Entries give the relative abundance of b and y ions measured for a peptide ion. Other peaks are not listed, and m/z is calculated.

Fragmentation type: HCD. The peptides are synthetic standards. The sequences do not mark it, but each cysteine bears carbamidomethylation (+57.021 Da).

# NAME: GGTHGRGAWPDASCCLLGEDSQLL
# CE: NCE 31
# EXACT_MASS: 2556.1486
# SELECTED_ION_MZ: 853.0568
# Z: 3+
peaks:
m/z=132.102 | y=12 | annotation=y1
m/z=216.098 | y=24 | annotation=b3
m/z=245.186 | y=50 | annotation=y2
m/z=353.157 | y=6 | annotation=b4
m/z=440.712 | y=9 | annotation=b9 2+
m/z=625.787 | y=6 | annotation=b13 2+
m/z=694.338 | y=25 | annotation=b8
m/z=704.346 | y=10 | annotation=y6
m/z=705.802 | y=6 | annotation=b14 2+
m/z=785.817 | y=66 | annotation=b15 2+
m/z=842.359 | y=83 | annotation=b16 2+
m/z=880.417 | y=72 | annotation=b9
m/z=898.901 | y=100 | annotation=b17 2+
m/z=927.412 | y=35 | annotation=b18 2+
m/z=991.933 | y=34 | annotation=b19 2+
m/z=1049.447 | y=35 | annotation=b20 2+
m/z=1092.497 | y=19 | annotation=b11
m/z=1092.963 | y=18 | annotation=b21 2+
m/z=1156.992 | y=55 | annotation=b22 2+
$$$$

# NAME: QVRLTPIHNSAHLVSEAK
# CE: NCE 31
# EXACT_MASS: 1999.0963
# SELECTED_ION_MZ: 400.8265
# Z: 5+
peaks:
m/z=147.113 | y=65 | annotation=y1
m/z=218.150 | y=100 | annotation=y2
m/z=228.134 | y=2 | annotation=b2
m/z=249.163 | y=1 | annotation=b4 2+
m/z=267.150 | y=1 | annotation=y5 2+
m/z=299.687 | y=1 | annotation=b5 2+
m/z=347.193 | y=10 | annotation=y3
m/z=384.235 | y=9 | annotation=b3
m/z=392.222 | y=15 | annotation=y7 2+
m/z=398.207 | y=17 | annotation=y11 3+
m/z=427.740 | y=4 | annotation=y8 2+
m/z=434.225 | y=80 | annotation=y4
m/z=435.902 | y=4 | annotation=y12 3+
m/z=468.253 | y=13 | annotation=y13 3+
m/z=471.256 | y=5 | annotation=y9 2+
m/z=473.285 | y=5 | annotation=b8 2+
m/z=528.278 | y=13 | annotation=y10 2+
m/z=533.293 | y=64 | annotation=y5
m/z=573.823 | y=9 | annotation=b10 2+
m/z=596.807 | y=36 | annotation=y11 2+
m/z=609.341 | y=7 | annotation=b11 2+
m/z=646.377 | y=32 | annotation=y6
m/z=653.349 | y=7 | annotation=y12 2+
m/z=677.871 | y=3 | annotation=b12 2+
m/z=783.436 | y=9 | annotation=y7
m/z=808.504 | y=5 | annotation=b7
m/z=854.473 | y=4 | annotation=y8
m/z=941.505 | y=7 | annotation=y9
m/z=945.563 | y=2 | annotation=b8
m/z=1055.548 | y=8 | annotation=y10
$$$$

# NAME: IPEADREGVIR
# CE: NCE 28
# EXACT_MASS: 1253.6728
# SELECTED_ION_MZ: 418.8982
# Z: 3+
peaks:
m/z=175.119 | y=3 | annotation=y1
m/z=211.144 | y=1 | annotation=b2
m/z=288.203 | y=1 | annotation=y2
m/z=365.222 | y=5 | annotation=y6 2+
m/z=387.271 | y=1 | annotation=y3
m/z=422.735 | y=1 | annotation=y7 2+
m/z=444.293 | y=1 | annotation=y4
m/z=458.254 | y=18 | annotation=y8 2+
m/z=484.246 | y=1 | annotation=b9 2+
m/z=522.775 | y=37 | annotation=y9 2+
m/z=540.788 | y=1 | annotation=b10 2+
m/z=571.302 | y=100 | annotation=y10 2+
m/z=573.336 | y=1 | annotation=y5
m/z=967.484 | y=1 | annotation=b9
$$$$

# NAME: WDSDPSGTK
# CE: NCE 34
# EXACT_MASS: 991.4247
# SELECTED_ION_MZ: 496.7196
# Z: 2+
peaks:
m/z=147.113 | y=6 | annotation=y1
m/z=245.137 | y=1 | annotation=y5 2+
m/z=248.160 | y=5 | annotation=y2
m/z=302.114 | y=5 | annotation=b2
m/z=305.182 | y=10 | annotation=y3
m/z=392.214 | y=7 | annotation=y4
m/z=489.267 | y=100 | annotation=y5
m/z=504.173 | y=1 | annotation=b4
m/z=604.294 | y=8 | annotation=y6
m/z=691.326 | y=26 | annotation=y7
m/z=806.353 | y=36 | annotation=y8
$$$$

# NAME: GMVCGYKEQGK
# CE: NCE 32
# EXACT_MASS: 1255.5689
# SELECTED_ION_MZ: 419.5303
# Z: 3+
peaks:
m/z=147.113 | y=11 | annotation=y1
m/z=189.069 | y=19 | annotation=b2
m/z=204.134 | y=18 | annotation=y2
m/z=231.121 | y=2 | annotation=y4 2+
m/z=288.138 | y=1 | annotation=b3
m/z=295.169 | y=2 | annotation=y5 2+
m/z=332.193 | y=13 | annotation=y3
m/z=376.701 | y=4 | annotation=y6 2+
m/z=405.211 | y=13 | annotation=y7 2+
m/z=461.235 | y=19 | annotation=y4
m/z=485.227 | y=100 | annotation=y8 2+
m/z=534.761 | y=36 | annotation=y9 2+
m/z=589.330 | y=21 | annotation=y5
m/z=600.281 | y=2 | annotation=y10 2+
m/z=752.394 | y=10 | annotation=y6
m/z=809.415 | y=47 | annotation=y7
m/z=969.446 | y=16 | annotation=y8
$$$$

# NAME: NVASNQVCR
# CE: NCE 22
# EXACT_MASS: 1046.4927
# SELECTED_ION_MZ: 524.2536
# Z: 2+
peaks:
m/z=175.119 | y=4 | annotation=y1
m/z=214.119 | y=47 | annotation=b2
m/z=285.156 | y=14 | annotation=b3
m/z=335.150 | y=7 | annotation=y2
m/z=372.188 | y=3 | annotation=b4
m/z=382.179 | y=1 | annotation=y6 2+
m/z=417.698 | y=8 | annotation=y7 2+
m/z=434.218 | y=5 | annotation=y3
m/z=467.232 | y=5 | annotation=y8 2+
m/z=562.277 | y=3 | annotation=y4
m/z=614.289 | y=2 | annotation=b6
m/z=676.320 | y=8 | annotation=y5
m/z=713.358 | y=1 | annotation=b7
m/z=763.352 | y=30 | annotation=y6
m/z=834.389 | y=100 | annotation=y7
m/z=873.388 | y=1 | annotation=b8
$$$$

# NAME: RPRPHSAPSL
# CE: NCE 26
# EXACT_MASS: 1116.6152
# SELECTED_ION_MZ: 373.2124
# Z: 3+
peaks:
m/z=132.102 | y=24 | annotation=y1
m/z=219.134 | y=1 | annotation=y2
m/z=316.187 | y=3 | annotation=y3
m/z=322.691 | y=2 | annotation=b5 2+
m/z=366.207 | y=8 | annotation=b6 2+
m/z=387.224 | y=1 | annotation=y4
m/z=401.725 | y=100 | annotation=b7 2+
m/z=410.262 | y=1 | annotation=b3
m/z=450.252 | y=7 | annotation=b8 2+
m/z=493.768 | y=89 | annotation=b9 2+
m/z=802.443 | y=1 | annotation=b7
m/z=899.496 | y=1 | annotation=b8
$$$$

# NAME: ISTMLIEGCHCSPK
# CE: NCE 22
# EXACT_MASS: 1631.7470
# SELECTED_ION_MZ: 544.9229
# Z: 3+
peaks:
m/z=147.113 | y=2 | annotation=y1
m/z=201.123 | y=19 | annotation=b2
m/z=244.166 | y=2 | annotation=y2
m/z=423.173 | y=2 | annotation=y7 2+
m/z=433.212 | y=2 | annotation=b4
m/z=600.779 | y=34 | annotation=y10 2+
m/z=666.299 | y=28 | annotation=y11 2+
m/z=716.823 | y=99 | annotation=y12 2+
m/z=760.339 | y=100 | annotation=y13 2+
m/z=845.339 | y=5 | annotation=y7
m/z=974.382 | y=6 | annotation=y8
m/z=1087.466 | y=2 | annotation=y9
$$$$

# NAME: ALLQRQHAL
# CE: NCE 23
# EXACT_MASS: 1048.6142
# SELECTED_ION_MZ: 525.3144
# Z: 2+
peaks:
m/z=132.102 | y=1 | annotation=y1
m/z=185.128 | y=9 | annotation=b2
m/z=203.139 | y=7 | annotation=y2
m/z=298.213 | y=3 | annotation=b3
m/z=340.198 | y=6 | annotation=y3
m/z=376.712 | y=3 | annotation=y6 2+
m/z=424.248 | y=51 | annotation=b7 2+
m/z=426.271 | y=1 | annotation=b4
m/z=433.254 | y=26 | annotation=y7 2+
m/z=459.767 | y=100 | annotation=b8 2+
m/z=468.257 | y=1 | annotation=y4
m/z=489.796 | y=7 | annotation=y8 2+
m/z=582.372 | y=3 | annotation=b5
m/z=624.358 | y=6 | annotation=y5
m/z=710.431 | y=8 | annotation=b6
m/z=752.416 | y=10 | annotation=y6
m/z=847.490 | y=8 | annotation=b7
m/z=865.500 | y=10 | annotation=y7
$$$$

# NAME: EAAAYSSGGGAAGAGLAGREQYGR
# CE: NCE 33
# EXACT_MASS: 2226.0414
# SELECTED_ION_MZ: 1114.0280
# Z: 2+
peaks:
m/z=175.119 | y=62 | annotation=y1
m/z=201.087 | y=38 | annotation=b2
m/z=232.140 | y=29 | annotation=y2
m/z=272.124 | y=84 | annotation=b3
m/z=343.161 | y=84 | annotation=b4
m/z=395.204 | y=28 | annotation=y3
m/z=506.225 | y=30 | annotation=b5
m/z=523.262 | y=74 | annotation=y4
m/z=593.257 | y=8 | annotation=b6
m/z=617.818 | y=16 | annotation=y12 2+
m/z=652.305 | y=43 | annotation=y5
m/z=653.337 | y=17 | annotation=y13 2+
m/z=688.855 | y=16 | annotation=y14 2+
m/z=717.366 | y=21 | annotation=y15 2+
m/z=745.877 | y=27 | annotation=y16 2+
m/z=774.387 | y=42 | annotation=y17 2+
m/z=794.332 | y=8 | annotation=b9
m/z=817.903 | y=30 | annotation=y18 2+
m/z=861.419 | y=28 | annotation=y19 2+
m/z=865.427 | y=13 | annotation=y7
m/z=922.390 | y=15 | annotation=b11
m/z=936.465 | y=11 | annotation=y8
m/z=942.951 | y=34 | annotation=y20 2+
m/z=978.470 | y=29 | annotation=y21 2+
m/z=998.461 | y=10 | annotation=b22 2+
m/z=1013.988 | y=30 | annotation=y22 2+
m/z=1049.507 | y=100 | annotation=y23 2+
m/z=1234.629 | y=11 | annotation=y12
m/z=1547.767 | y=9 | annotation=y17
m/z=1575.751 | y=14 | annotation=b19
m/z=1634.799 | y=10 | annotation=y18
m/z=1704.794 | y=56 | annotation=b20
m/z=1721.831 | y=12 | annotation=y19
$$$$

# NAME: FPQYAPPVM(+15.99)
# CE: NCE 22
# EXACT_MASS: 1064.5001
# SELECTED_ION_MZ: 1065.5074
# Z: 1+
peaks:
m/z=245.128 | y=1 | annotation=b2
m/z=362.174 | y=1 | annotation=y3
m/z=373.187 | y=1 | annotation=b3
m/z=459.227 | y=100 | annotation=y4
m/z=530.264 | y=8 | annotation=y5
m/z=536.250 | y=1 | annotation=b4
m/z=607.287 | y=14 | annotation=b5
m/z=693.328 | y=2 | annotation=y6
m/z=704.340 | y=5 | annotation=b6
m/z=801.393 | y=1 | annotation=b7
m/z=821.386 | y=2 | annotation=y7
m/z=900.461 | y=9 | annotation=b8
m/z=918.439 | y=1 | annotation=y8
$$$$

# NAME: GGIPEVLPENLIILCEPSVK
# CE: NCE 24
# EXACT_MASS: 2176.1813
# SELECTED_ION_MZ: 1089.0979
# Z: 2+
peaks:
m/z=430.266 | y=15 | annotation=y4
m/z=553.298 | y=18 | annotation=b6
m/z=666.382 | y=50 | annotation=b7
m/z=719.339 | y=14 | annotation=y6
m/z=756.411 | y=8 | annotation=y13 2+
m/z=812.953 | y=13 | annotation=y14 2+
m/z=832.423 | y=17 | annotation=y7
m/z=945.507 | y=16 | annotation=y8
m/z=1058.591 | y=11 | annotation=y9
m/z=1171.676 | y=5 | annotation=y10
m/z=1232.688 | y=6 | annotation=b12
m/z=1285.718 | y=6 | annotation=y11
m/z=1511.814 | y=100 | annotation=y13
m/z=1624.898 | y=7 | annotation=y14
$$$$

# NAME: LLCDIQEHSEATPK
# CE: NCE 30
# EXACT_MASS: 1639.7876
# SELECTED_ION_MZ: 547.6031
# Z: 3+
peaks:
m/z=147.113 | y=16 | annotation=y1
m/z=227.175 | y=20 | annotation=b2
m/z=244.166 | y=38 | annotation=y2
m/z=345.213 | y=4 | annotation=y3
m/z=385.196 | y=2 | annotation=y7 2+
m/z=387.206 | y=5 | annotation=b3
m/z=416.250 | y=3 | annotation=y4
m/z=513.746 | y=4 | annotation=y9 2+
m/z=570.288 | y=17 | annotation=y10 2+
m/z=615.317 | y=3 | annotation=b5
m/z=627.802 | y=25 | annotation=y11 2+
m/z=632.325 | y=7 | annotation=y6
m/z=707.817 | y=100 | annotation=y12 2+
m/z=764.359 | y=32 | annotation=y13 2+
m/z=769.384 | y=11 | annotation=y7
m/z=898.427 | y=11 | annotation=y8
m/z=1026.485 | y=8 | annotation=y9
$$$$